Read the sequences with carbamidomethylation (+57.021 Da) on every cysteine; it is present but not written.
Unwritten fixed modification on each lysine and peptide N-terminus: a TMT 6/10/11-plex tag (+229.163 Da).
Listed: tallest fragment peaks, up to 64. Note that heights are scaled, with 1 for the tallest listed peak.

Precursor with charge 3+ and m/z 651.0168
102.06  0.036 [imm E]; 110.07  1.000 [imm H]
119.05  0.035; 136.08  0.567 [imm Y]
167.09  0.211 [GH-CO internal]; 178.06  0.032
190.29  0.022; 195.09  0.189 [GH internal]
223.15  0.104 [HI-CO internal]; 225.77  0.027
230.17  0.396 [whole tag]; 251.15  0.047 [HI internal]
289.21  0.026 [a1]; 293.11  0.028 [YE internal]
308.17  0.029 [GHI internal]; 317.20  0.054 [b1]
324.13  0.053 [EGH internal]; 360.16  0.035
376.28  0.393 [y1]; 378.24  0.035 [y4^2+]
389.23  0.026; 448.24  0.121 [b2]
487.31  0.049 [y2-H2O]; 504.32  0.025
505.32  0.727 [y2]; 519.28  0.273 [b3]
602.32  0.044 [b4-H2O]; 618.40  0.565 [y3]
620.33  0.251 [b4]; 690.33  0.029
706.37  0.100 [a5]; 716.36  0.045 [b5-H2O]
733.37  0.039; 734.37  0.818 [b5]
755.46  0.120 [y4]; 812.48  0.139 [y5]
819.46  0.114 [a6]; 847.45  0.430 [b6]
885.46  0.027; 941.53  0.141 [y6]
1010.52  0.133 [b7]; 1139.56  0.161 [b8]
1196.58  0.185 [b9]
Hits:
1. SMATNLYEGHIEK (high, 99%)
Elemental formula: C80[13C]8H141N19[15N]2O26S | Calculated monoisotopic mass: 1950.0286 Da | Share of listed intensity explained: 96% | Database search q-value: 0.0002 | From protein: Microtubule-associated serine/threonine-protein kinase 3 (MAST3, O60307) | Protein positions: 518-530 | Specificity: one end was not made by the enzyme | Order not shown by the fragments: none

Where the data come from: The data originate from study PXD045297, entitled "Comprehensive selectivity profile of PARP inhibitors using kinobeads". The sample under study is from Homo sapiens. The sample: material: lysate mix of HEK293, K-562, HepG2 cells and placenta; method: kinobeads pull-down, TMT labelled. Digestion enzyme: trypsin.